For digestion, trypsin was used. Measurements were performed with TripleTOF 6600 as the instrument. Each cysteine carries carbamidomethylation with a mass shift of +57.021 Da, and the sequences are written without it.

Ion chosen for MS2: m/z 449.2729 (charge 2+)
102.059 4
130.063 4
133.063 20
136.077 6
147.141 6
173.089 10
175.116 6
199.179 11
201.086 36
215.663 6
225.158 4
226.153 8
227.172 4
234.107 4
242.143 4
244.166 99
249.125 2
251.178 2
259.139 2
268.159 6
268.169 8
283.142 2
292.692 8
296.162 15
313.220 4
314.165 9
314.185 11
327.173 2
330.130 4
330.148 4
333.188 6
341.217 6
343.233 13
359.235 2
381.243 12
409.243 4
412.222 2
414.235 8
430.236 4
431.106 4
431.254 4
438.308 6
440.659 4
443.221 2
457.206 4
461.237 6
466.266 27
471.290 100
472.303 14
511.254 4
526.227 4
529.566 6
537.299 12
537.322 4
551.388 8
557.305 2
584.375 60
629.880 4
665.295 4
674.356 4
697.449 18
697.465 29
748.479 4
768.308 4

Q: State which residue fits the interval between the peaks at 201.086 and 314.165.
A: Gap of 113.079 observed, consistent with residue mass 113.084 for leucine or isoleucine (L/I).

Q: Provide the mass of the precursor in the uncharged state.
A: 896.531 Da, from (m/z − 1.00728) × 2.

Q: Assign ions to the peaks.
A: y2 +PK 244.17 | y3 +V 343.23 | y5 +GA 471.29 | y6 +I 584.38 | y6++ 292.69 | y7 +I 697.47 | b2 +EA 201.09 | b3 +I 314.17 | y2-H2O 226.15 | b3-H2O 296.16 | b4-H2O 409.24 | b5-H2O 466.27 | b6-H2O 537.30 | a2 173.09 | internal-II-CO 199.18 | internal-II 227.17 | internal-AVP 268.17 | internal-IGAV 341.22

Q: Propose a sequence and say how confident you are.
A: EAIIGAVPK (98%)

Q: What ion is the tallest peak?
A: Identity of m/z 471.290: y5 - the last 5 residues (GAVPK), charge 1+.

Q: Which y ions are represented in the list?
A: y2, y3, y5, y6 and y7.

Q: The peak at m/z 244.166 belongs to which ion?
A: m/z 244.166, ion y2, the last 2 residues (PK), charge 1+.